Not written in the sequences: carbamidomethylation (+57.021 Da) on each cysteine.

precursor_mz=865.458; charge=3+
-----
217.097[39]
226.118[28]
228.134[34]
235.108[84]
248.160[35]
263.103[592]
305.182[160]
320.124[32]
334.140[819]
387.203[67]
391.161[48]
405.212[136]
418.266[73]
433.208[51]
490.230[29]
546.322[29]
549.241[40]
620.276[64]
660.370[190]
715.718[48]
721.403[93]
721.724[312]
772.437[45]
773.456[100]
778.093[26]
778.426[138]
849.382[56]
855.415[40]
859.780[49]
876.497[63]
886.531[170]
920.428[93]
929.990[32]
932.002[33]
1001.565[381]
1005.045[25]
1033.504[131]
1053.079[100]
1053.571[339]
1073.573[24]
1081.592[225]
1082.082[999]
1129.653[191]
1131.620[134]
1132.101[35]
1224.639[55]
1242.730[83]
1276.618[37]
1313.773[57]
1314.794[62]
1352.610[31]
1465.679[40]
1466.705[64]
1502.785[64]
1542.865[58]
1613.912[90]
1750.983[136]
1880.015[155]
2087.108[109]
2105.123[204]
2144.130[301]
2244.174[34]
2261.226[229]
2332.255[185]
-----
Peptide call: FDAVGPQEHATQALKDLINQIGTK (99%)
Formula: C114H184N32O37
Monoisotopic mass: 2593.3500 Da
Intensity explained: 63%
Bonds covered: 20 of 23
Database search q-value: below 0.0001
Protein match: K Homology domain-containing protein (SMACR_06322, A0A8S9A2Y0)
Order not fixed by the main ion series: F1-D2, P6-Q7, T11-Q12
Identified fragments:
-----
217.097[39] n/a
226.118[28] int. PQ
228.134[34] int. IN
235.108[84] a2
248.160[35] y2
263.103[592] b2
305.182[160] y3
320.124[32] n/a
334.140[819] b3
387.203[67] n/a
391.161[48] n/a
405.212[136] a4
418.266[73] y4
433.208[51] b4
490.230[29] b5
546.322[29] y5
549.241[40] n/a
620.276[64] n/a
660.370[190] y6
715.718[48] n/a
721.403[93] n/a
721.724[312] n/a
772.437[45] n/a
773.456[100] y7
778.093[26] y22+++
778.426[138] n/a
849.382[56] n/a
855.415[40] n/a
859.780[49] p-NH3+++
876.497[63] n/a
886.531[170] y8
920.428[93] n/a
929.990[32] n/a
932.002[33] y17-NH3++
1001.565[381] y9
1005.045[25] n/a
1033.504[131] n/a
1053.079[100] y19++
1053.571[339] n/a
1073.573[24] n/a
1081.592[225] y20++
1082.082[999] n/a
1129.653[191] y10
1131.620[134] n/a
1132.101[35] n/a
1224.639[55] b23++
1242.730[83] y11
1276.618[37] n/a
1313.773[57] y12
1314.794[62] n/a
1352.610[31] b13
1465.679[40] b14
1466.705[64] n/a
1502.785[64] n/a
1542.865[58] y14
1613.912[90] y15
1750.983[136] y16
1880.015[155] y17
2087.108[109] y19-H2O
2105.123[204] y19
2144.130[301] y20-H2O
2244.174[34] y21-NH3
2261.226[229] y21
2332.255[185] y22
-----

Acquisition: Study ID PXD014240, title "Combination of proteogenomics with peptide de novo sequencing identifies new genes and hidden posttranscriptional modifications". Taxonomy: Sordaria macrospora. The sample: strain: R19027 (wild type); genotype: wild type; genome: PRJNA391581; material: mycelium; time: 7 days; medium: BMM liquid medium; method: trypsin digestion, pH 8. The proteins were cleaved with trypsin.